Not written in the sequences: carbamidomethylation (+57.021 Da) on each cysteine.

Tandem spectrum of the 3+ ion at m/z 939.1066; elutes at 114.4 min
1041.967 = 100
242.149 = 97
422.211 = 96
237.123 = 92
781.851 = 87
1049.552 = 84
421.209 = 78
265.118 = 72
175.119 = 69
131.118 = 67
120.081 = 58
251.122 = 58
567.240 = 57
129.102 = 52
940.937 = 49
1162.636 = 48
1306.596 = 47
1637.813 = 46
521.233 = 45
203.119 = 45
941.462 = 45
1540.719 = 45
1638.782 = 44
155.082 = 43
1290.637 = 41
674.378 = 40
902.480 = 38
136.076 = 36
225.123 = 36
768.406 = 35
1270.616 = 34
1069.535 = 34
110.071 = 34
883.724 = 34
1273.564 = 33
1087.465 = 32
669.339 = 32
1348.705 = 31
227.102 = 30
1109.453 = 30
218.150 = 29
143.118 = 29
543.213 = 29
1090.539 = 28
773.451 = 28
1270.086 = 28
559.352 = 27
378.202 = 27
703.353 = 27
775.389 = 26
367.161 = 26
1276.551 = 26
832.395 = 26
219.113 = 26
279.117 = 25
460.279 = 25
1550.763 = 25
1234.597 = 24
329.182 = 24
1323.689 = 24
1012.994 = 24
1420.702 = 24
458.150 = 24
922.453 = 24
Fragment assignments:
ion	m/z
y1	175.119
imm. F	120.081
a2	251.122
b14	1638.782
y9	1090.539
b2	279.117
y12	1420.702
Candidate peptides:
1. FMATNDLMTELQKDSIKLDDDSER | about even
Precursor neutral mass: 2814.298 Da

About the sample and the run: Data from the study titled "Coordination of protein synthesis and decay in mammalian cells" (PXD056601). Source species: Mus musculus. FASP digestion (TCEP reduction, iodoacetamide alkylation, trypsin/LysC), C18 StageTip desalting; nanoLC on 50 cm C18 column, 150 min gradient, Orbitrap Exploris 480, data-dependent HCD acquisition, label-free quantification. Cleavage enzyme: trypsin. The measurements used Orbitrap Exploris 480 as the mass spectrometer and HCD for fragmentation.